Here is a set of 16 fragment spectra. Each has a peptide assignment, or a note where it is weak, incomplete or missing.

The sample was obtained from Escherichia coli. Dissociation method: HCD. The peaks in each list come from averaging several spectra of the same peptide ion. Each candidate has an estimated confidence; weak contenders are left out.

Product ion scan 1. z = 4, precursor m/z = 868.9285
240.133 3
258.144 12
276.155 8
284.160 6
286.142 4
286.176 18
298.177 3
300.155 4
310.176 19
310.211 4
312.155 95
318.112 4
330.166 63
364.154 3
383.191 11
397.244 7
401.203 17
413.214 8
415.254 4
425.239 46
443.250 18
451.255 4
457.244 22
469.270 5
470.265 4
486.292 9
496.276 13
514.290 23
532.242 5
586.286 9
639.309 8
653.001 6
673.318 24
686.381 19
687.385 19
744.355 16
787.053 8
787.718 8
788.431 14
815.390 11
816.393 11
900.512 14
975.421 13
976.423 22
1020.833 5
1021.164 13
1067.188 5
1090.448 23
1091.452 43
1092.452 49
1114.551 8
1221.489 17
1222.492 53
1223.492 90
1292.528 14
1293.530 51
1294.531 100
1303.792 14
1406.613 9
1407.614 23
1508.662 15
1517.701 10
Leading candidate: Q[-17.0265]LSFFWRPEEVDVSRDRIDYQALPEHEK, about even, 60%
Fragment ions:
258.144	y2-H2O
276.155	y2
284.160	a3
312.155	b3
413.214	y3
639.309	y5
787.053	b19^3
1020.833	b25^3
1021.164	b25^3 iso1
1114.551	y9
1517.701	b12

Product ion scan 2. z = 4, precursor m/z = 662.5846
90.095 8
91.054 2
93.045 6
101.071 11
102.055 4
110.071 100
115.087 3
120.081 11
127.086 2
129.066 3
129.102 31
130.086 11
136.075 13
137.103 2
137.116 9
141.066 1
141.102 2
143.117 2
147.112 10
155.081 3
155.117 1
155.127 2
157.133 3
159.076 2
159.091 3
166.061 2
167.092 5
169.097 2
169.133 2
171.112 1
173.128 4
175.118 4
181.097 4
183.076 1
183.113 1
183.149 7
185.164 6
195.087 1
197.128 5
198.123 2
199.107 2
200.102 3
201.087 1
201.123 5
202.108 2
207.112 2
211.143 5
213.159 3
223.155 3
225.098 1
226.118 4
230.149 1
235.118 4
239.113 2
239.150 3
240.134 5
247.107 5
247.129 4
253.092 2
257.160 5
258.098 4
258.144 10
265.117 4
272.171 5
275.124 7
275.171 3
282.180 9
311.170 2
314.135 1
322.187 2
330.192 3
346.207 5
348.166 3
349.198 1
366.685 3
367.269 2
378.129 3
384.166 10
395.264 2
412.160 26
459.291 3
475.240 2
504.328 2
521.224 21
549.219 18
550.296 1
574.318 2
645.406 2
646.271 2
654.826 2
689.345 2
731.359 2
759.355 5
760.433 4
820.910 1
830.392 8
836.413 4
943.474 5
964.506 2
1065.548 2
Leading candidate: Q[-17.0265]YHHPLAIHLDHHTKFDDIAQK, almost certain, 99%
Fragment ions:
101.071	immonium Q
110.071	immonium H
120.081	immonium F
129.102	y1-H2O
130.086	y1-NH3
136.075	immonium Y
147.112	y1
183.149	internal-PL-CO
200.102	internal-AQ
211.143	internal-PL
225.098	internal-DH-CO
230.149	y4^2
235.118	internal-HP
239.113	internal-HT
247.107	a2
247.129	internal-HH-CO
253.092	internal-DH
257.160	y2-H2O
258.144	y2-NH3
275.124	internal-HH
275.171	y2
282.180	internal-PLA
322.187	internal-AIH
346.207	y3
378.129	internal-FDD
384.166	a3
395.264	internal-PLAI
412.160	b3
459.291	y4
521.224	a4
549.219	b4
574.318	y5
645.406	internal-PLAIHL
646.271	b5
654.826	b11^2
689.345	y6
731.359	a6
759.355	b6
830.392	b7
836.413	y7
943.474	b8
964.506	y8
1065.548	y9

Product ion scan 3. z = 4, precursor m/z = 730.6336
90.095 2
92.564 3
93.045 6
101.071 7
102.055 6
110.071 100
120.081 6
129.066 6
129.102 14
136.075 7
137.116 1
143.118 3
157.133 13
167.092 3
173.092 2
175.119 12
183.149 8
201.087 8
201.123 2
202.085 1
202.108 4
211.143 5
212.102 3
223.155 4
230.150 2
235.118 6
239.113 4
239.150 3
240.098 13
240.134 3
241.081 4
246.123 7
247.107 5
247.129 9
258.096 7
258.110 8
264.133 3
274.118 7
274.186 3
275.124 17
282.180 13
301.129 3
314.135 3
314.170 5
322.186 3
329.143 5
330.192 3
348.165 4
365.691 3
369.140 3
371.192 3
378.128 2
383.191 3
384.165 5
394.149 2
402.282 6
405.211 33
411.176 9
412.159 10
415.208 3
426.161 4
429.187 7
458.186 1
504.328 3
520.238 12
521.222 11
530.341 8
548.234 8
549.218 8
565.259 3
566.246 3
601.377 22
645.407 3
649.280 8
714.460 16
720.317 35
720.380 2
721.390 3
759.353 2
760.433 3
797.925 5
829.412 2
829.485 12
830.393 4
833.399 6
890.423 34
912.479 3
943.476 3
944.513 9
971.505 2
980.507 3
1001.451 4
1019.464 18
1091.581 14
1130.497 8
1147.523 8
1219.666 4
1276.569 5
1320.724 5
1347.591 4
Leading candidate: QYHHPLAIHLDHHTKFDDIAQKVR, almost certain, 99%
Fragment ions:
101.071	a1
110.071	immonium H
120.081	immonium F
136.075	immonium Y
175.119	y1
183.149	internal-PL-CO
211.143	internal-PL
230.150	internal-TK
235.118	internal-HP
239.113	internal-HT
247.129	internal-HH-CO
264.133	a2
274.118	b2-H2O
274.186	y2
275.124	internal-HH
282.180	internal-PLA
301.129	internal-YH
322.186	internal-AIH
378.128	internal-FDD
402.282	y3
411.176	b3-H2O
412.159	b3-NH3
415.208	b7-H2O^2
429.187	b3
530.341	y4
548.234	b4-H2O
549.218	b4-NH3
566.246	b4
601.377	y5
645.407	internal-PLAIHL
714.460	y6
759.353	b6-NH3
797.925	y13^2
829.412	b7-H2O
829.485	y7
830.393	b7-NH3
943.476	b8-NH3
944.513	y8
971.505	y16-H2O^2
980.507	y16^2
1091.581	y9
1219.666	y10
1320.724	y11

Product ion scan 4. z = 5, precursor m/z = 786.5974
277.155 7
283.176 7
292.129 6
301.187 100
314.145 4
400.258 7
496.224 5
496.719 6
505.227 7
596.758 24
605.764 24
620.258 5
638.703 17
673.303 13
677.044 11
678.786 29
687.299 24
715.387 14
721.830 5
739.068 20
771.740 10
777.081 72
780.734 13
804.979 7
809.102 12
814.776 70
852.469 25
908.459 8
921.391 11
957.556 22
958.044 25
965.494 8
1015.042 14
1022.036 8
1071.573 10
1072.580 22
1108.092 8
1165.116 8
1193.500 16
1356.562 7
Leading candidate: QGQWHVSDASNYLLN[+0.9840]ADDPAHIALRPSATSLAQVPGK, more likely than not, 65%; alternatively QGQWHVSDASN[+0.9840]YLLNADDPAHIALRPSATSLAQVPGK, less likely, 25%
The site of the modification is ambiguous.
Fragment ions (best match):
277.155	internal-YL
283.176	y3-H2O
301.187	y3
314.145	b3
400.258	y4
496.224	b9-H2O^2
496.719	b9-NH3^2
505.227	b9^2
596.758	b11-H2O^2
605.764	b11^2
620.258	b5-NH3
638.703	y19^3
677.044	y20^3
678.786	b12-NH3^2
687.299	b12^2
715.387	y21^3
739.068	y22^3
804.979	y16^2
921.391	b8-NH3
957.556	y19^2
958.044	y19^2 iso1
1072.580	y21^2
1108.092	y22^2
1193.500	b11-NH3
1356.562	b12-NH3

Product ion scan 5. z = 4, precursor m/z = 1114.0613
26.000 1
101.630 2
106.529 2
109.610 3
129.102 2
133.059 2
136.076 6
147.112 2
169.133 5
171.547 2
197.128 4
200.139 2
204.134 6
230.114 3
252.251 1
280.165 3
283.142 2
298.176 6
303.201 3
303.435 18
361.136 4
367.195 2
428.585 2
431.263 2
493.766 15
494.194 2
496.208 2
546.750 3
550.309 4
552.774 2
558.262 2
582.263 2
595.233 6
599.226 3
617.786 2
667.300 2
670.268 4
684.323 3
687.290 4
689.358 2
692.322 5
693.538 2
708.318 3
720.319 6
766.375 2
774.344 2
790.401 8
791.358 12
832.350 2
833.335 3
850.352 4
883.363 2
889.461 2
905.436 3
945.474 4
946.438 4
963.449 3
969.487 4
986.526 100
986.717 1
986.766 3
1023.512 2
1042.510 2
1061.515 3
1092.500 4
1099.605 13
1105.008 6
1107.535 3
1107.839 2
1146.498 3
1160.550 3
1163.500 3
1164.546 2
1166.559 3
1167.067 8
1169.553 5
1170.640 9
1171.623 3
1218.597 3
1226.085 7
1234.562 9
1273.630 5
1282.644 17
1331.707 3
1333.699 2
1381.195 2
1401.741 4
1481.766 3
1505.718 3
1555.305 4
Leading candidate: QVSGDEAYLEAAPLAELHAPAGM[+15.9949]ILPVTSGDYAIPVTNGSGAVGK, more likely than not, 75%; alternatively QVSGDEAYLEAAPLAELHAPAGM[+15.9949]ILPVTSGN[+0.9840]YAIPVTNGSGAVGK, less likely, 15%
Fragment ions (best match):
129.102	y1-H2O
136.076	immonium Y
147.112	y1
169.133	internal-PV-CO
197.128	internal-PV
200.139	a2
204.134	y2
280.165	internal-PVT-H2O
298.176	internal-PVT
303.201	y3
361.136	internal-TSGD
431.263	y5
493.766	y11^2
550.309	y12^2
599.226	b6-NH3
670.268	b7-NH3
687.290	b7
689.358	y8
790.401	y9
832.350	b8-H2O
833.335	b8-NH3
850.352	b8
889.461	y10
945.474	y20^2
946.438	b9-NH3
963.449	b9
969.487	y11-NH3
986.526	y11
1023.512	b20-NH3^2
1092.500	b10
1099.605	y12
1146.498	b11-NH3
1163.500	b11
1169.553	b23^2
1170.640	y13
1171.623	y13 iso1
1226.085	b24^2
1234.562	b12
1273.630	b25-H2O^2
1282.644	b25^2
1333.699	y14
1505.718	y16

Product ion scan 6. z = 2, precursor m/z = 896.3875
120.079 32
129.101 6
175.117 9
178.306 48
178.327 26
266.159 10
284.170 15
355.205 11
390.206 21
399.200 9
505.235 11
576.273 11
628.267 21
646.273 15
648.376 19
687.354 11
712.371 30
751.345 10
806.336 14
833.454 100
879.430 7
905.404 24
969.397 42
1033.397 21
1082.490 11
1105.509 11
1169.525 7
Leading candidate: Q[-17.0265]VSFNSIYM[+15.9949]M[+15.9949]ADSGAR, highly likely, 90%
Fragment ions:
120.079	immonium F
175.117	y1
390.206	y4
505.235	y5
576.273	y6
628.267	b6-H2O
646.273	b6
806.336	y8-CH4SO
905.404	b8-NH3
969.397	y9-CH4SO
1033.397	y9
1082.490	y10-CH4SO
1169.525	y11-CH4SO

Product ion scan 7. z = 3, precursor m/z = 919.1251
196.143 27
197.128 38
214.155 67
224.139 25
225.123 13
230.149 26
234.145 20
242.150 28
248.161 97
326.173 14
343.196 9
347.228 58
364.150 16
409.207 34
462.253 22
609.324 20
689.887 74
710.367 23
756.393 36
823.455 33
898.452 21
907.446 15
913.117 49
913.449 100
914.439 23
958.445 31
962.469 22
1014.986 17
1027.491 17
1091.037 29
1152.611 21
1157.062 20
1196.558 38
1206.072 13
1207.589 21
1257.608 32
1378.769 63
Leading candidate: QLTTMKEEHYRADTLDITFDVTK, almost certain, 99%
Fragment ions:
214.155	a2
224.139	b2-H2O
225.123	b2-NH3
230.149	y2-H2O
242.150	b2
248.161	y2
326.173	b3-NH3
343.196	b3
347.228	y3
364.150	internal-TFD
462.253	y4
609.324	y5
710.367	y6
823.455	y7
913.117	p-H2O^3
913.449	p-NH3^3
958.445	b16-NH3^2
962.469	y16^2
1014.986	b17-NH3^2
1091.037	y18^2
1152.611	y10
1196.558	b20-NH3^2
1257.608	y21^2

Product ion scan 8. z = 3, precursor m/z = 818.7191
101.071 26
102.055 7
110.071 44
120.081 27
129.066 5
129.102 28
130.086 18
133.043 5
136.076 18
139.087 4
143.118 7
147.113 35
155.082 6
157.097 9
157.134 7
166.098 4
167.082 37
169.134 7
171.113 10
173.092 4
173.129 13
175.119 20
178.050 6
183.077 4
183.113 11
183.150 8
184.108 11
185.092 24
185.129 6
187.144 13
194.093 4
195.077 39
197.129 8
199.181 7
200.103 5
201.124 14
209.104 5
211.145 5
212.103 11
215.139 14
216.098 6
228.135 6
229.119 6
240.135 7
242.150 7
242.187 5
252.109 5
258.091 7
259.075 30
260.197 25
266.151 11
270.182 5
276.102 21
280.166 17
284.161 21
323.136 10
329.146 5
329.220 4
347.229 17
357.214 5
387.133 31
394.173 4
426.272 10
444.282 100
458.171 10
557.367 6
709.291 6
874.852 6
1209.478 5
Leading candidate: QM[+15.9949]QAEC[+57.0215]TFTNHAFDSLIPSLK, highly likely, 90%
Fragment ions:
101.071	a1
102.055	immonium E
110.071	immonium H
120.081	immonium F
129.102	y1-H2O
130.086	y1-NH3
133.043	immonium C(cam)
147.113	y1
157.097	internal-PS-CO
167.082	internal-PS-H2O
173.129	internal-SL-CO
183.113	internal-SL-H2O
183.150	internal-IP-CO
185.092	internal-PS
200.103	internal-QA
201.124	internal-SL
209.104	internal-HA
211.145	internal-IP
212.103	b2-CH4SO
216.098	internal-TN
242.187	y2-H2O
252.109	internal-NH
258.091	b2-H2O
259.075	b2-NH3
260.197	y2
270.182	y5-H2O^2
276.102	b2
329.146	internal-QAE
329.220	y3-H2O
347.229	y3
387.133	b3-NH3
426.272	y4-H2O
444.282	y4
458.171	b4-NH3
557.367	y5
709.291	b12-H2O^2
1209.478	b10-H2O

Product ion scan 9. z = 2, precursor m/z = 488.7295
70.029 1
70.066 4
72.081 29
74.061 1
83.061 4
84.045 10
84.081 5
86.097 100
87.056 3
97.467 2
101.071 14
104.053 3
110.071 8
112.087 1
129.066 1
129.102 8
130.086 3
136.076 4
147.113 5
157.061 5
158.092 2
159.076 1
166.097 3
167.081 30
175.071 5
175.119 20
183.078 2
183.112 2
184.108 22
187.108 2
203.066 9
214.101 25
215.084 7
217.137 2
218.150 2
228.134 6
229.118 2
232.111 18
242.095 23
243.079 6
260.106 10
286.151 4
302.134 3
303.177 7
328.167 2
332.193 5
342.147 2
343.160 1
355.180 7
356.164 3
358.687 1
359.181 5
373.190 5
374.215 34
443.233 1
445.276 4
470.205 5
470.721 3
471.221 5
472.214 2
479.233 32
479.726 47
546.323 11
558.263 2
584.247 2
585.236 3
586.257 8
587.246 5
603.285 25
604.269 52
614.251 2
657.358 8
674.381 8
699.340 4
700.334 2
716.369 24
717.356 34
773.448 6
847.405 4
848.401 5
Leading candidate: QMLN[+0.9840]N[+0.9840]AQR, almost certain, 99%
Fragment ions:
84.045	immonium Q-NH3
86.097	immonium L/I
101.071	a1
104.053	immonium M
112.087	immonium R-NH3
158.092	y1-NH3
175.119	y1
229.118	internal-LN[+0.9840]
232.111	a2
242.095	b2-H2O
243.079	b2-NH3
260.106	b2
286.151	y2-NH3
303.177	y2
355.180	b3-H2O
356.164	b3-NH3
359.181	y6^2
373.190	b3
374.215	y3
470.205	b4-H2O
472.214	y4-NH3
479.726	p-H2O^2
585.236	b5-H2O
587.246	y5-NH3
604.269	y5
717.356	y6
848.401	y7

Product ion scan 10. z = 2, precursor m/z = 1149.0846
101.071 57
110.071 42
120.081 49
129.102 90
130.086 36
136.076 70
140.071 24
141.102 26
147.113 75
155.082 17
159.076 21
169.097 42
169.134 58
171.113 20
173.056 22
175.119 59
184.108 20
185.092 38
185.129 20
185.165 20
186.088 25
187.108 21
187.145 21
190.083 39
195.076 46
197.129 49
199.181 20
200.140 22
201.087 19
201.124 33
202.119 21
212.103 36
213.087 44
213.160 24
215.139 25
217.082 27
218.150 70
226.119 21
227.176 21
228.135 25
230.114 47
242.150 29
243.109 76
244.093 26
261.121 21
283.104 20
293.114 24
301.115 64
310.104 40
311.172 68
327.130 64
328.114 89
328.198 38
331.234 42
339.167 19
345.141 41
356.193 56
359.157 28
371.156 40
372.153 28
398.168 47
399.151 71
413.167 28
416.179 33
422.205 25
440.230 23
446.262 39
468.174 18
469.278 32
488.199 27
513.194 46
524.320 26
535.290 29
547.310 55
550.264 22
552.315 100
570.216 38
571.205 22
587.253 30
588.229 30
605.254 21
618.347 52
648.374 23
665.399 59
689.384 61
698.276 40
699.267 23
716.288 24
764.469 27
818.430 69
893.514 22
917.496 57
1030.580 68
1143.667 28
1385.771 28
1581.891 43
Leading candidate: QTDAN[+0.9840]GQPVNQILVEAATDIAK, almost certain, 99%
Fragment ions:
101.071	a1
129.102	y1-H2O
130.086	y1-NH3
147.113	y1
169.134	internal-PV-CO
173.056	internal-N[+0.9840]G
185.129	internal-IA
185.165	internal-LV-CO
186.088	internal-GQ
197.129	internal-PV
199.181	internal-IL-CO
200.140	y2-H2O
201.087	internal-EA
201.124	y2-NH3
202.119	a2
212.103	b2-H2O
213.087	b2-NH3
213.160	internal-LV
217.082	internal-TD
218.150	y2
226.119	internal-QP
227.176	internal-IL
230.114	b2
242.150	internal-QI
243.109	internal-NQ
244.093	internal-AN[+0.9840]G
301.115	internal-N[+0.9840]GQ
311.172	internal-PVN
327.130	b3-H2O
328.114	b3-NH3
331.234	y3
345.141	b3
356.193	internal-NQI
359.157	internal-AATD
372.153	internal-AN[+0.9840]GQ
398.168	b4-H2O
399.151	b4-NH3
416.179	b4
446.262	y4
469.278	internal-NQIL
513.194	b5-H2O
547.310	y5
552.315	internal-PVNQI
570.216	b6-H2O
571.205	b6-NH3
588.229	b6
618.347	y6
665.399	internal-PVNQIL
689.384	y7
698.276	b7-H2O
716.288	b7
818.430	y8
917.496	y9
1030.580	y10
1143.667	y11
1385.771	y13
1581.891	y15

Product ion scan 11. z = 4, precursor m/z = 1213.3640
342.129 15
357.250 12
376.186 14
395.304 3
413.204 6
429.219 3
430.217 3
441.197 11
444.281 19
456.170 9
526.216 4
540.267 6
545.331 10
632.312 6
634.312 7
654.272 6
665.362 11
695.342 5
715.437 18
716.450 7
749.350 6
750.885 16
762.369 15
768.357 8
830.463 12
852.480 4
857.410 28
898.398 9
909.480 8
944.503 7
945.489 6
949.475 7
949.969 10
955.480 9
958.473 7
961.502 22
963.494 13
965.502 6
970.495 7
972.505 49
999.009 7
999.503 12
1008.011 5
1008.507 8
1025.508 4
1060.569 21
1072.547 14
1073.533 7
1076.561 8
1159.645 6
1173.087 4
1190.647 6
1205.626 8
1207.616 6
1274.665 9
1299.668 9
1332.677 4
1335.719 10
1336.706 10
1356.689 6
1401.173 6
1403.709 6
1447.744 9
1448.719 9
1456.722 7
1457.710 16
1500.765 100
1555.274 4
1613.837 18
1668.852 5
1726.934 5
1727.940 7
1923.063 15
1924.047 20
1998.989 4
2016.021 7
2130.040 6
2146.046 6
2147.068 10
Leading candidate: QRYWGAPIPMVTLEDGTVM[+15.9949]PTPDDQLPVILPEDVVMDGITSPIK, highly likely, 85%
Fragment ions:
342.129	internal-PED
357.250	y3
429.219	internal-PMVT
430.217	b7^2
441.197	internal-PEDV
444.281	y4
456.170	internal-PDDQ
526.216	internal-PTPDD
540.267	internal-PEDVV
545.331	y5
634.312	b4
654.272	internal-PTPDDQ
715.437	y7
716.450	y7 iso1
750.885	y14^2
762.369	b6
830.463	y8
944.503	a8
949.475	b17-H2O^2
949.969	b17-H2O^2 iso1
955.480	b8-NH3
958.473	b17^2
961.502	y9
972.505	b8
999.009	b18-H2O^2
999.503	b18-NH3^2
1008.011	b18^2
1008.507	b18^2 iso1
1060.569	y10
1159.645	y11
1274.665	y12
1299.668	b11
1403.709	y13
1500.765	y14
1613.837	y15
1726.934	y16
1727.940	y16 iso1
1923.063	y18
1924.047	y18 iso1

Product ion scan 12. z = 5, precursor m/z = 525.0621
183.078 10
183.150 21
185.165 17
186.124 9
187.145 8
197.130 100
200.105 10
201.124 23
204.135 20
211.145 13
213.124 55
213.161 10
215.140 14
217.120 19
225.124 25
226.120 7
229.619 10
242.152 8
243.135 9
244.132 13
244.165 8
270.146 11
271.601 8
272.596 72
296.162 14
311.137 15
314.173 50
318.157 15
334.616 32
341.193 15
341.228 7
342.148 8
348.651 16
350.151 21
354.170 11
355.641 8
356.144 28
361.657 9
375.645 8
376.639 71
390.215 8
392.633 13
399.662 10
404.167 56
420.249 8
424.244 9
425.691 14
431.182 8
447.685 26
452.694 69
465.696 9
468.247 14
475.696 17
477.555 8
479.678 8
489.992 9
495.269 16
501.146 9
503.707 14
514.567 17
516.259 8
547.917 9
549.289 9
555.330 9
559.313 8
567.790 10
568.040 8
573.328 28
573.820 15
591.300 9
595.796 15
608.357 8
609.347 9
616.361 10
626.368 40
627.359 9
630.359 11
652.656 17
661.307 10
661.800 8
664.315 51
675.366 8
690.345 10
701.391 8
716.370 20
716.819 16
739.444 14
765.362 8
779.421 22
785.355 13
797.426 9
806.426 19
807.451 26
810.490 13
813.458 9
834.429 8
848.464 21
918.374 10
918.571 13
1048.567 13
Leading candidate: Q[-17.0265]LEAQLHDANERNDGHAIATIHGK, highly likely, 90%
Fragment ions:
186.124	y2-H2O
197.130	a2
204.135	y2
225.124	b2
341.193	y3
354.170	b3
555.330	y5
608.357	y6-H2O
609.347	y6-NH3
626.368	y6
652.656	y18^3
690.345	y19^3
739.444	y7
810.490	y8

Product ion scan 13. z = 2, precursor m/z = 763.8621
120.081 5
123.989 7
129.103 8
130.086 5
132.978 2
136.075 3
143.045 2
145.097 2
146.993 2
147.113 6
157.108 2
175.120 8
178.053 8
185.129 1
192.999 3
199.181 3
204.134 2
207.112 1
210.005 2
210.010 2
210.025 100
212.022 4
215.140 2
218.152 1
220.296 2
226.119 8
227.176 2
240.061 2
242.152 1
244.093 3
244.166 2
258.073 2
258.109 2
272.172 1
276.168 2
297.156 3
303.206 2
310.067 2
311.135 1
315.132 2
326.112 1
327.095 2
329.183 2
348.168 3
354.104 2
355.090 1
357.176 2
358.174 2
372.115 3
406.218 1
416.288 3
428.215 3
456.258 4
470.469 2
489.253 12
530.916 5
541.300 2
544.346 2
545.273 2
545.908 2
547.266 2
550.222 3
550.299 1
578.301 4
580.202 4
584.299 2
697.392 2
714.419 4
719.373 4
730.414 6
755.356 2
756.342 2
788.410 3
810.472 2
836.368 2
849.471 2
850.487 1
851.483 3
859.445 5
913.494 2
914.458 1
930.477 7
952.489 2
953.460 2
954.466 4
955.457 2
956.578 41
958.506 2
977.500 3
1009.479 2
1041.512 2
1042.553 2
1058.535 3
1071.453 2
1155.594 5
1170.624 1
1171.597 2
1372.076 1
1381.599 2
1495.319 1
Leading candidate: Q[-17.0265]VHSN[+0.9840]SFMRPSPR, highly likely, 90%
Fragment ions:
120.081	immonium F
157.108	y1-H2O
175.120	y1
272.172	y2
348.168	b3
456.258	y4
489.253	y8^2
550.222	b5
755.356	p-NH3^2
977.500	y8

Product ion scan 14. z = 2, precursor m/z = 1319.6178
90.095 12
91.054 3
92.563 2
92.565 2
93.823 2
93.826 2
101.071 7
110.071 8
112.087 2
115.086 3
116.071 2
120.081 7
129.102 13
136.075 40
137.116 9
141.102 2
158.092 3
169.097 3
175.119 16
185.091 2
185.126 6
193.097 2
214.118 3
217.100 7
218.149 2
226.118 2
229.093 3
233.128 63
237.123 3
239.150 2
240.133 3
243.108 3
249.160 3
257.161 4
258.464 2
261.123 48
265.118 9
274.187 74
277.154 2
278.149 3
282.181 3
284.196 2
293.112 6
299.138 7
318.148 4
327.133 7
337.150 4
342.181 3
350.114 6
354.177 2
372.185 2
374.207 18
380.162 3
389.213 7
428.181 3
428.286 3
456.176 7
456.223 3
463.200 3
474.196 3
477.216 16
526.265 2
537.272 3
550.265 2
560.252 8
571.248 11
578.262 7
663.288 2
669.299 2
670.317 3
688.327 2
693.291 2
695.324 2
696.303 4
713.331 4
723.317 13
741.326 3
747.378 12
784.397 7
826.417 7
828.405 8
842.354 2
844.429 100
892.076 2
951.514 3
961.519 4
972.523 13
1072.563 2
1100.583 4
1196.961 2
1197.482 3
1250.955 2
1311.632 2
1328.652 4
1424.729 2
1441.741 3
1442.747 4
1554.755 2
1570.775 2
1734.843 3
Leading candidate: PYLCTYYYEINN[+0.9840]QKPPFNDVR, about even, 60%; alternatively PYLCTYYYEIN[+0.9840]NQKPPFNDVR, about even, 40%
The site of the modification is ambiguous.
Fragment ions (best match):
101.071	immonium Q
112.087	immonium R-NH3
120.081	immonium F
136.075	immonium Y
158.092	y1-NH3
175.119	y1
217.100	internal-LC
233.128	a2
237.123	internal-TY-CO
249.160	internal-YL-CO
257.161	y2-NH3
261.123	b2
265.118	internal-TY
274.187	y2
277.154	internal-YL
293.112	internal-YE
299.138	internal-YY-CO
318.148	internal-LCT
327.133	internal-YY
342.181	internal-PPF
372.185	y3-NH3
374.207	b3
380.162	internal-YLC
389.213	y3
428.181	internal-TYY
456.176	internal-YYE
456.223	internal-PPFN
474.196	internal-PFND
477.216	b4
550.265	a5
560.252	b5-H2O
571.248	internal-PPFND
578.262	b5
670.317	internal-PPFNDV
713.331	a6
723.317	b6-H2O
741.326	b6
747.378	y6
826.417	y7-H2O
844.429	y7
972.523	y8
1100.583	y9
1311.632	y11-H2O
1424.729	y12-H2O
1442.747	y12
1554.755	y13-NH3
1734.843	y14

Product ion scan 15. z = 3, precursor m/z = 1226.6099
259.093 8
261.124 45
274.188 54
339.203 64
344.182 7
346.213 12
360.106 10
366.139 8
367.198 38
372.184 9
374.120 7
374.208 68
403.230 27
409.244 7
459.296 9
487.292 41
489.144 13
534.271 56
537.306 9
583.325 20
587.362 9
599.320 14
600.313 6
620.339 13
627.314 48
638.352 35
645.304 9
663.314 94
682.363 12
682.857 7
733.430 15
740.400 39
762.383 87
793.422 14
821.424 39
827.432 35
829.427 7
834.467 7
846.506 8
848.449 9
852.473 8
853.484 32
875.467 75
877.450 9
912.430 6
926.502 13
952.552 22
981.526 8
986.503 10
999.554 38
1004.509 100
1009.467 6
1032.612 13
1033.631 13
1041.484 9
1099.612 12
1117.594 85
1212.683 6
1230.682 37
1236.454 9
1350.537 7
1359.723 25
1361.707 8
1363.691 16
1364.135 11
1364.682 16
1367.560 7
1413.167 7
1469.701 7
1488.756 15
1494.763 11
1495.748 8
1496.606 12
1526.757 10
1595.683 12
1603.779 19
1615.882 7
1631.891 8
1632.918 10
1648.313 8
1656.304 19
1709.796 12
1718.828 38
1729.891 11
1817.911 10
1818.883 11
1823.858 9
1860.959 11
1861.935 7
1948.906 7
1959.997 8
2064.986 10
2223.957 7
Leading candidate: Q[-17.0265]VGVPYIIVFLNKC[+57.0215]DMVDDEELLELVEMEVR, almost certain, 99%
Fragment ions:
259.093	internal-EE
261.124	internal-PY
274.188	y2
339.203	a4
360.106	internal-DDE
367.198	b4
374.120	internal-DEE
374.208	internal-PYI
403.230	y3
487.292	internal-PYII
489.144	internal-DDEE
534.271	y4
599.320	a6
600.313	a6 iso1
627.314	b6
645.304	y5-H2O
663.314	y5
733.430	internal-PYIIVF
740.400	b7
762.383	y6
853.484	b8
875.467	y7
952.552	b9
986.503	y8-H2O
1004.509	y8
1099.612	b10
1117.594	y9
1212.683	b11
1230.682	y10
1359.723	y11
1413.167	y23^2
1469.701	y24^2
1488.756	y12
1603.779	y13
1656.304	y27^2
1718.828	y14
1729.891	b15
1817.911	y15
1860.959	b16
1861.935	b16 iso1
1948.906	y16
1959.997	b17
2223.957	y18

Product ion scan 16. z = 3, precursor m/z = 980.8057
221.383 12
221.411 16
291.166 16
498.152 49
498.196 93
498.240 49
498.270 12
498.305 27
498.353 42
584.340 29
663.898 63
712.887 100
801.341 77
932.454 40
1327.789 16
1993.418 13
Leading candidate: Q[-17.0265]LAEDNFGETEEVAPPT[+79.9663]LRPVPPVSGK, about even, 60%
Fragment ions:
291.166	y3
584.340	y6
663.898	y13-H3PO4^2
712.887	y13^2
801.341	b7